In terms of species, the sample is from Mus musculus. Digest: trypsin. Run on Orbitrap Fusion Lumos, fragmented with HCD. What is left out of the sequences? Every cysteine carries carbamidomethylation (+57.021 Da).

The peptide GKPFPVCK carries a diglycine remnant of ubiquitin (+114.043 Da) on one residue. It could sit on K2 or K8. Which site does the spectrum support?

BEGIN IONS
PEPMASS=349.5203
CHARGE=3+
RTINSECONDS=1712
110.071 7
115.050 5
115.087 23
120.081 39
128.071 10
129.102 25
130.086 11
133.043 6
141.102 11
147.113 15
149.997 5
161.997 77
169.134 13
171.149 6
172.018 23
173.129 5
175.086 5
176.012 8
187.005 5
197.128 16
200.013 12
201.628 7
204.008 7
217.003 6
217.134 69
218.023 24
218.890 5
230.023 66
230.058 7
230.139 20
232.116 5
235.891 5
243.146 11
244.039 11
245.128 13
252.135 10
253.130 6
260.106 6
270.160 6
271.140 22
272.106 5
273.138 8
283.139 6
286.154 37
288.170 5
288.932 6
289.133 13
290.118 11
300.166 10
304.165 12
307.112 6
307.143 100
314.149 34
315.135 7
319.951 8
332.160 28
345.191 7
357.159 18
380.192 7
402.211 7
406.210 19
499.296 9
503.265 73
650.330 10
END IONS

y2 at 307.143, y3 at 406.210 and y4 at 503.265 can be explained by K2 but not by K8. K2 carries the modification: GK(+114.04)PFPVCK.

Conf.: 99%
Peaks accounted for:
mz,ion
307.143,y2
503.265,y4
120.081,immonium F
129.102,y1-H2O
406.210,y3
357.159,PVC internal
147.113,y1
289.133,y2-H2O
130.086,y1-NH3
290.118,y2-NH3
300.166,b2
252.135,y4++
650.330,y5
380.192,b3-NH3
283.139,b2-NH3
133.043,immonium C(cam)